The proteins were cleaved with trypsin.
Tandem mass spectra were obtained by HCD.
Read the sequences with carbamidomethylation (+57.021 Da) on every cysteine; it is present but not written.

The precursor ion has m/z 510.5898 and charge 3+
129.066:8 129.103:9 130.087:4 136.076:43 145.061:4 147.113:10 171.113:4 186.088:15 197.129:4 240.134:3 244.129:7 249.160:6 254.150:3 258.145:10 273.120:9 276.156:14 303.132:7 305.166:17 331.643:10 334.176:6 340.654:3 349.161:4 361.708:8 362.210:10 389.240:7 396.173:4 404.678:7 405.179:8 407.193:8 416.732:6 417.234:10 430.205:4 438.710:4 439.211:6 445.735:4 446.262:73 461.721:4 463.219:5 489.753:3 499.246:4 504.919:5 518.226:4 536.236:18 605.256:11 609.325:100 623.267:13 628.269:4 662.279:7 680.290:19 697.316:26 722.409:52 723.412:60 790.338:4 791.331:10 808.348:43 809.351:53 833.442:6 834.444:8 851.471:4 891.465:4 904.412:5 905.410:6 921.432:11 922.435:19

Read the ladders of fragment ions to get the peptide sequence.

The precursor appears at m/z 510.5898 with charge 3+; its neutral mass is 1528.748 Da.

y ladder as read from the C-terminus, with water plus a proton (19.018) as the base:
y1 147.113: +128.095 = K
y2 276.156: +129.043 = E
y3 389.240: +113.084 = L/I
y4 446.262: +57.022 = G
y5 609.325: +163.063 = Y
y6 722.409: +113.084 = L/I
Between the last y ion and the whole peptide (MH+): 807.35 = residues left unassigned

Reading from the N-terminal end, the b series starts at a proton (1.007):
b2 244.129: +243.122 = a gap (could be D + K, or R + S, in either order)
b3 407.193: +163.064 = Y
b4 536.236: +129.043 = E
b5 623.267: +87.031 = S
b6 680.290: +57.023 = G
b7 808.348: +128.058 = Q
b8 921.432: +113.084 = L/I

Result: [243.122]YESGQLYGLEK, incomplete where a mass is shown. Each L may be isoleucine.

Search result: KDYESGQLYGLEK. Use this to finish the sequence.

Gap 243.122 -> KD (243.122)
Peptide mass: 1528.741 Da (calculated).

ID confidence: confident
Fragment ions: 129.103 y(1)-H2O+, 130.087 y(1)-NH3+, 136.076 imm. Y, 145.061 internal SG, 147.113 y(1)+, 171.113 internal GL, 186.088 internal GQ, 244.129 b(2)+, 258.145 y(2)-H2O+, 273.120 internal SGQ, 276.156 y(2)+, 303.132 b(5)-H2O++, 305.166 y(5)++, 331.643 b(6)-H2O++, 334.176 internal LYG, 361.708 y(6)++, 389.240 y(3)+, 404.678 b(7)++, 407.193 b(3)+, 416.732 y(7)-H2O++, 445.735 y(8)-NH3++, 446.262 y(4)+, 463.219 internal YGLE, 518.226 b(4)-H2O+, 536.236 b(4)+, 605.256 b(5)-H2O+, 609.325 y(5)+, 623.267 b(5)+, 662.279 b(6)-H2O+, 680.290 b(6)+, 722.409 y(6)+, 790.338 b(7)-H2O+, 808.348 b(7)+, 833.442 y(7)-NH3+, 904.412 b(8)-NH3+, 905.410 b(8)-NH3+ iso1, 921.432 b(8)+